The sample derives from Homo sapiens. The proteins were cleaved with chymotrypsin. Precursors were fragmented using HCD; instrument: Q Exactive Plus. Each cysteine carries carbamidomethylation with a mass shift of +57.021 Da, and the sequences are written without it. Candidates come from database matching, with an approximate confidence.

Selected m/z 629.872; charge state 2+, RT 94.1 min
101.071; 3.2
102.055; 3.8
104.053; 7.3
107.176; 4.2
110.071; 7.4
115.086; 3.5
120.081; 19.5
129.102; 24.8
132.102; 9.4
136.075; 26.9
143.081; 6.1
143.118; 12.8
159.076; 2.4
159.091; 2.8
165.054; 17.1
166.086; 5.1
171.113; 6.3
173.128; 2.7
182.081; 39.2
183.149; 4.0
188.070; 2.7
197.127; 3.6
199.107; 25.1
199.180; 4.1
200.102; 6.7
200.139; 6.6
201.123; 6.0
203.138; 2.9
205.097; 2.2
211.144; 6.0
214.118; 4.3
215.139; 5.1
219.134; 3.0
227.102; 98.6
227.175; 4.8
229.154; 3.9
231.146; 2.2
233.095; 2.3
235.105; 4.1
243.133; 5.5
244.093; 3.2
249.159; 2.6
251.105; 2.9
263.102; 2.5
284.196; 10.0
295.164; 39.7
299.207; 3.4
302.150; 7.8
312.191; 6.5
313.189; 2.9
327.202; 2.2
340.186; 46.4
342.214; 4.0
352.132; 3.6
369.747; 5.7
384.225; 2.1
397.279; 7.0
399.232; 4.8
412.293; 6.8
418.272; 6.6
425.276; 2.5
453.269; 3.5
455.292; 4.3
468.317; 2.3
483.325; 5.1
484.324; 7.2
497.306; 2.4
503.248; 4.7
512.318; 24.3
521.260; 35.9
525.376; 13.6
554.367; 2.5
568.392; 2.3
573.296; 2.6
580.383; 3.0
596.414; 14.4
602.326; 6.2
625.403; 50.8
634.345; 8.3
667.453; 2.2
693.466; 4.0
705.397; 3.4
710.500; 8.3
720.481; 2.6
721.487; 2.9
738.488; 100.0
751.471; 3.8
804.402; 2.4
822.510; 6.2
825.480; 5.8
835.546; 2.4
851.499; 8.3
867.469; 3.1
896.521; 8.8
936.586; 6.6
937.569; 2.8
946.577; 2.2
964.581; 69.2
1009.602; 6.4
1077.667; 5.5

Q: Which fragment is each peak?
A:
102.055,immonium E
115.086,a2
136.075,immonium Y
143.081,b2
143.118,internal GI-CO
171.113,internal GI
182.081,y1
183.149,internal LP-CO
199.107,internal PE-CO
199.180,internal II-CO
200.139,internal AK
211.144,internal LP
214.118,b3
215.139,internal EL-CO
227.102,internal PE
227.175,internal II
243.133,internal EL
284.196,internal GII
295.164,y2
299.207,internal KGI
340.186,internal LPE
342.214,b4
369.747,b8++
397.279,internal GIIL
399.232,b5
412.293,internal KGII
418.272,b9++
453.269,internal ILPE
484.324,a6
503.248,y4-H2O
512.318,b6
521.260,y4
625.403,b7
634.345,y5
720.481,b8-H2O
738.488,b8
835.546,b9
936.586,a10
946.577,b10-H2O
964.581,b10
1077.667,b11

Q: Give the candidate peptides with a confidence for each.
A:
- AAAKGIILPELY (99%)

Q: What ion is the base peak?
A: You are looking at b8 at m/z 738.488, which corresponds to the first 8 residues (AAAKGIIL), charge 1+.